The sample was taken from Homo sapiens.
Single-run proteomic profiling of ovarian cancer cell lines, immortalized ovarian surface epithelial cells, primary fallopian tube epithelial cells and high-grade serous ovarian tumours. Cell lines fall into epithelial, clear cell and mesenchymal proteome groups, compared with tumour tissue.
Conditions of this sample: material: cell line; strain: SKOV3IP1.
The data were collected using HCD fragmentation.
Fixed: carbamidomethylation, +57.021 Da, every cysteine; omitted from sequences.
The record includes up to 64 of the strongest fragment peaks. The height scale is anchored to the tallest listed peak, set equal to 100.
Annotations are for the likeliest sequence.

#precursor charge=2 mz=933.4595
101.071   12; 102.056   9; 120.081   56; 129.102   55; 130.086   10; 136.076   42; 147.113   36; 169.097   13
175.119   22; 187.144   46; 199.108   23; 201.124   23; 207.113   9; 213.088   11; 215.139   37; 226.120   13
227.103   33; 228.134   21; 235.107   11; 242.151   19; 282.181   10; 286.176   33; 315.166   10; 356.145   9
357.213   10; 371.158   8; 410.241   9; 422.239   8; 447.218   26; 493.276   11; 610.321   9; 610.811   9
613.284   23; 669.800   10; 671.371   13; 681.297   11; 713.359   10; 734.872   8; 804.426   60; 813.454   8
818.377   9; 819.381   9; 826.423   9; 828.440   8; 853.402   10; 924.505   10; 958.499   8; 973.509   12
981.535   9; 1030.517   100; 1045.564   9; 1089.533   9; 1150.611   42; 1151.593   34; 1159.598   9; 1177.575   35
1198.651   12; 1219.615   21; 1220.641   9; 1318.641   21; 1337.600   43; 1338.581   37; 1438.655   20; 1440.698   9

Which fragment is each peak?
- y9, 1030.517
- y7, 804.426
- imm(F), 120.081
- y1-H2O, 129.102
- a2, 187.144
- y11, 1337.600
- b2, 215.139
- y1, 147.113
- y10, 1177.575
- b3, 286.176
- int PE, 227.103
- y4, 447.218
- int PE-CO, 199.108
- int IN, 228.134
- y12, 1438.655
- y1-NH3, 130.086
- y3-H2O, 315.166
- b4, 357.213
- b8-H2O isotope, 819.381
- b8-H2O, 818.377
- b5-H2O, 410.241
- imm(E), 102.056

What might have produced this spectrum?
1) TIAAATCFPEPFINEGK, 0.99

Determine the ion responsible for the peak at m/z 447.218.
Identity of m/z 447.218: y4 - the last 4 residues (NEGK), charge 1+.

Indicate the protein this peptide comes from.
ATP-dependent RNA helicase A (DHX9, Q08211), residues 882 to 898.

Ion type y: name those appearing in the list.
y1, y4, y7, y9, y10, y11 and y12.